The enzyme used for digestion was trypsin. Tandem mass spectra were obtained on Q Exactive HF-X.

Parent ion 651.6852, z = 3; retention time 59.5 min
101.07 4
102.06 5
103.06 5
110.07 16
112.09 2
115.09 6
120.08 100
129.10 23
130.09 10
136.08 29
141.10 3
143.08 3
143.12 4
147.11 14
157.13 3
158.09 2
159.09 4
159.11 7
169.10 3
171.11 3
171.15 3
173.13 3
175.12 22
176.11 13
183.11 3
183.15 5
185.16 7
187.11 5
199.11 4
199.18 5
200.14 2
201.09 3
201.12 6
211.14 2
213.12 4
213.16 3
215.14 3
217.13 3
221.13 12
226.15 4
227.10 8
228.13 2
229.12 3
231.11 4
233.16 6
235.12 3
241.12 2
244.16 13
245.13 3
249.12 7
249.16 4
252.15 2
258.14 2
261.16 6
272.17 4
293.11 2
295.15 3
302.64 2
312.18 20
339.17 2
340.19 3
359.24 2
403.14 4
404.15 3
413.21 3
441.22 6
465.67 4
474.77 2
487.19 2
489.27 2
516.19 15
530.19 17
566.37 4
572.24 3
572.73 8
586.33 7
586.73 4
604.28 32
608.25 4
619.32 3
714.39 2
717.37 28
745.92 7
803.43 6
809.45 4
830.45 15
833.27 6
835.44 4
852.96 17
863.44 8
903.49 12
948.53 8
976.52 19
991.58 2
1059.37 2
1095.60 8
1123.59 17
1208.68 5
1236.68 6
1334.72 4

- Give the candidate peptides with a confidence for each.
  FTVDRPFLFLIYEHR, probability 0.99

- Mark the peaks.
  102.06 -> imm E; 110.07 -> imm H; 112.09 -> imm R-NH3; 120.08 -> imm F; 136.08 -> imm Y; 158.09 -> y(1)-NH3+; 173.13 -> int. TV-CO; 175.12 -> y(1)+; 183.11 -> int. TV-H2O; 201.12 -> int. TV; 217.13 -> int. PF-CO; 221.13 -> a(2)+; 231.11 -> b(2)-H2O+; 233.16 -> int. FL-CO; 245.13 -> int. PF; 249.12 -> b(2)+; 261.16 -> int. FL; 293.11 -> int. YE; 295.15 -> y(2)-NH3+; 302.64 -> y(4)++; 312.18 -> y(2)+; 441.22 -> y(3)+; 604.28 -> y(4)+; 619.32 -> b(5)+; 717.37 -> y(5)+; 745.92 -> y(11)++; 803.43 -> y(12)++; 830.45 -> y(6)+; 835.44 -> a(7)+; 852.96 -> y(13)++; 863.44 -> b(7)+; 903.49 -> y(14)++; 948.53 -> a(8)+; 976.52 -> b(8)+; 1095.60 -> a(9)+; 1123.59 -> b(9)+; 1208.68 -> a(10)+; 1236.68 -> b(10)+; 1334.72 -> y(10)+